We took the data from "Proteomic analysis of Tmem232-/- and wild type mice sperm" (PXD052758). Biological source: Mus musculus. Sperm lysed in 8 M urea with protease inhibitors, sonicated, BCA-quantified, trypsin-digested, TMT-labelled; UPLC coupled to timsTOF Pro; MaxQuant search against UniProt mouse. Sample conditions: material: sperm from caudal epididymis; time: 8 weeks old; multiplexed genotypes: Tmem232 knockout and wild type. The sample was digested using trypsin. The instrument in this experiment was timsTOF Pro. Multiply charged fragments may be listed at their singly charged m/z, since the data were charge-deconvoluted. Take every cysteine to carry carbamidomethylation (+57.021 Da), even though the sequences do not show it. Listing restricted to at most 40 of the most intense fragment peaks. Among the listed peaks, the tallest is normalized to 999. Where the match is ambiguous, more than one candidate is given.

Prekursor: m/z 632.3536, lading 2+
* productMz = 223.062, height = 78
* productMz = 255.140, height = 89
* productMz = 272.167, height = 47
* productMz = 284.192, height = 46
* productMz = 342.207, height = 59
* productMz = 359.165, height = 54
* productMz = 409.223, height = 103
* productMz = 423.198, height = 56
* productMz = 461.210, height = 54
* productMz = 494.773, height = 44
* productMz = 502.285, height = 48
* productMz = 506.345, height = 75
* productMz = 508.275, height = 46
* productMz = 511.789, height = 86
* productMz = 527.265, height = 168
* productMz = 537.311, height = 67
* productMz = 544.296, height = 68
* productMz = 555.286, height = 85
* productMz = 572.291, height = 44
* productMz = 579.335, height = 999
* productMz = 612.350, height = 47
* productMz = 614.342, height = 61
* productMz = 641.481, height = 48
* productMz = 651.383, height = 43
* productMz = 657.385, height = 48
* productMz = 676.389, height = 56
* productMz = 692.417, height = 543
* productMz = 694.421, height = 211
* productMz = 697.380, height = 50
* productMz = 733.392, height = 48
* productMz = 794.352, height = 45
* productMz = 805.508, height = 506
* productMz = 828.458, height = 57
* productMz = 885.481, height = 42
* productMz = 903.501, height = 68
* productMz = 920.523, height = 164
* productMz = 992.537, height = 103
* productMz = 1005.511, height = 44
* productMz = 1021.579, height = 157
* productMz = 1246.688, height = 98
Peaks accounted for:
272.167 y2
409.223 y3
502.285 y9-18^2+
544.296 a5
572.291 b5
579.335 y5
692.417 y6
805.508 y7
903.501 y8-17
920.523 y8
992.537 b9
1021.579 y9
Call: ELTDLLGLHPR [high, 99%]
PTMs: none | Calculated mass: 1262.6983 Da | Protein: Utrophin (Utrn, E9Q6R7) | Protein's organism: Mus musculus | Measured neutral mass: 1262.693 Da | Order not shown by the fragments: E1-L2, G7-L8, P10-R11